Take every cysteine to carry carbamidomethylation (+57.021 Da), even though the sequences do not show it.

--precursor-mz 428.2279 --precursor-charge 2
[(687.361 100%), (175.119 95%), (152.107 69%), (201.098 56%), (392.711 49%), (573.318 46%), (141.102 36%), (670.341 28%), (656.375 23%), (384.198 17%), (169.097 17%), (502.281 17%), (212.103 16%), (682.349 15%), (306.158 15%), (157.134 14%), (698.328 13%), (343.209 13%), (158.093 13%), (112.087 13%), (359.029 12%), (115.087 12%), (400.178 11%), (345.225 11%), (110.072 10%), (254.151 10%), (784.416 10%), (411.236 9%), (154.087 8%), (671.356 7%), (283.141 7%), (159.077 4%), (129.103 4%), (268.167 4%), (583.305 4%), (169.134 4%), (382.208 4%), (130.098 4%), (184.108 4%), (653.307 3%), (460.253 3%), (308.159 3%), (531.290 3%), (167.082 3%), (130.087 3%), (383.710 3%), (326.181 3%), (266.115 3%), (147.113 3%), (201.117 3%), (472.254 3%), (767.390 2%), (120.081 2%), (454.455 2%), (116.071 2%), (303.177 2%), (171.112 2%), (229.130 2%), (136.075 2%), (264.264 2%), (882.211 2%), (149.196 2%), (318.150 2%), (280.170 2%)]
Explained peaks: 175.119 = y1 | 306.158 = y2 | 502.281 = y3 | 573.318 = y4 | 687.361 = y5 | 784.416 = y6 | 392.711 = y6²⁺ | 169.097 = b2 | 283.141 = b3 | 158.093 = y1-NH3 | 670.341 = y5-NH3 | 767.390 = y6-NH3 | 384.198 = y6-NH3²⁺ | 266.115 = b3-NH3 | 141.102 = a2 | 184.108 = internal-PN-CO | 212.103 = internal-PN | 268.167 = internal-AK(cr) | 382.208 = internal-NAK(cr) | 112.087 = immonium R-NH3
ID: APNAK(cr)MR
How sure: 99%
Also possible: -
Precursor error: -2.3 ppm
Backbone bonds with an ion: 6 of 6
Source protein: Fe/S biogenesis protein NfuA (nfuA, P63022)
Species: Escherichia coli

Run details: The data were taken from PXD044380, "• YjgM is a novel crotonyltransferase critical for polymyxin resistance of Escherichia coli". The origin of the sample is Escherichia coli. Sample details: material: whole-cell protein; genotype: wild type; extract: crotonyl-lysine peptide enrichment. The digesting enzyme was trypsin. Instrument = Q Exactive; fragmentation = HCD.